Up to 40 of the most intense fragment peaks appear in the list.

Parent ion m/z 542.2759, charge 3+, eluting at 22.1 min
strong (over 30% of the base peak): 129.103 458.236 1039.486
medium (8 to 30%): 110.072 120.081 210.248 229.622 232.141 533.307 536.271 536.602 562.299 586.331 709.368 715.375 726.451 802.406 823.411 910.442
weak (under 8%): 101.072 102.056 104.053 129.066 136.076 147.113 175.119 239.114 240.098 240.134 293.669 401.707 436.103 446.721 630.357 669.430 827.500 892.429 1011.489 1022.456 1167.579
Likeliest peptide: LREYFNSEKPEGR
Conf.: secure
Modifications: none | Elemental formula: C71H109N21O23 | Backbone bonds with an ion: 8 of 12 | Organism: Homo sapiens
Interpreted peaks:
ion	m/z
y(1)	175.119
y(2)	232.141
y(4)	458.236
y(4) 2+	229.622
y(5)	586.331
y(5) 2+	293.669
y(6)	715.375
y(7)	802.406
y(7) 2+	401.707
b(4)	562.299
b(5)	709.368
b(6)	823.411
b(7)	910.442
b(8)	1039.486
b(9)	1167.579
b(7)-H2O	892.429
b(7)-H2O 2+	446.721
b(8)-NH3	1022.456
a(8)	1011.489
precursor-H2O 3+	536.271
precursor-NH3 3+	536.602
immonium E	102.056
immonium F	120.081
immonium Y	136.076

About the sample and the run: Species of origin: Homo sapiens. U2OS cells expressing lysine-deficient tagged SUMO; SUMO conjugates purified, digested, SUMO-modified peptides enriched and analysed unfractionated and in fractions by nanoLC-MS/MS on a Q Exactive HF. Sample details: strain: U2OS; material: cells; method: Q Exactive HF; fraction: F3. Cleaved with trypsin. The method of fragmentation was HCD.